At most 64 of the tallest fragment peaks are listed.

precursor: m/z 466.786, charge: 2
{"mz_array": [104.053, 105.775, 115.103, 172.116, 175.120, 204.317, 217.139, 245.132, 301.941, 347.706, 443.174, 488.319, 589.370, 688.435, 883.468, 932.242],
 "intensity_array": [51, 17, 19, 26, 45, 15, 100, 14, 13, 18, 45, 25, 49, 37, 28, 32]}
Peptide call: MLVTSLLR
How sure: 99%
Modifications: none | Chemical formula: C41H77N11O11S | Theoretical neutral mass: 931.5525 Da | Intensity explained: 60% | Cleavages seen: 4 of 7 | Neutral mass: 931.557 Da
Interpreted peaks: [(104.053, "Imm-M"), (175.120, "y_1"), (217.139, "a_2"), (245.132, "b_2"), (488.319, "y_4"), (589.370, "y_5"), (688.435, "y_6")]

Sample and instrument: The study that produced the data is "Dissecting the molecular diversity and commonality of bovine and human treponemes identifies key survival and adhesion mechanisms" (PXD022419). Sample conditions: material: cell pellet. Proteins were subjected to digestion with trypsin. The measurements were made on Q Exactive.